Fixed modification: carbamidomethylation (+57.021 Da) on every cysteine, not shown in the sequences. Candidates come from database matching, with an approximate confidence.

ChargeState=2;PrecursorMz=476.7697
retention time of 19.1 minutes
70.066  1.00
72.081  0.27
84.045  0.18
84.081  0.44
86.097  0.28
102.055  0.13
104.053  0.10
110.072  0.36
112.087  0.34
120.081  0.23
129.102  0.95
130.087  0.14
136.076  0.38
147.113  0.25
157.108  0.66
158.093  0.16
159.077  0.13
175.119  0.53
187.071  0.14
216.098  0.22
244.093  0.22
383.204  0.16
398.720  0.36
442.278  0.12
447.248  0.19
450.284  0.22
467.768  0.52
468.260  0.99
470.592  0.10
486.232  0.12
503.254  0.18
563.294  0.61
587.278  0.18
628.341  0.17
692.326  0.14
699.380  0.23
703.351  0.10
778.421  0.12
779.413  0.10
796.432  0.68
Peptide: RPPVPSSGR 99%
Modified residues: none
Chemical formula: C40H69N15O12
Bond coverage: 4 of 8
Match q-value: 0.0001
Source protein: Ankyrin-2 (Ank2, Q8C8R3)
Protein positions: 1873-1881
Measured neutral mass: 951.525 Da
Residues the ladder does not order: P3-V4, P5-G8
Ion assignments: {"imm(P)": 70.066, "imm(V)": 72.081, "imm(R-NH3)": 112.087, "y1-H2O": 157.108, "y1-NH3": 158.093, "y1": 175.119, "y8++": 398.720, "b4": 450.284, "precursor-H2O++": 467.768, "precursor-NH3++": 468.260, "y5-NH3": 486.232, "y5": 503.254, "y7": 699.380, "b8": 778.421, "y8-NH3": 779.413, "y8": 796.432}

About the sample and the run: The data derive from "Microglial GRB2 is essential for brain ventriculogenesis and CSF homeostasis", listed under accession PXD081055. Sample source (organism): Mus musculus. The sample: material: whole brain; genotype: microglia-specific Grb2 knockout (Cx3cr1-Cre Grb2 fl/fl); health: hydrocephalus. The protein sample was treated with trypsin for digestion. Fragmentation: HCD; instrument: Q Exactive Plus.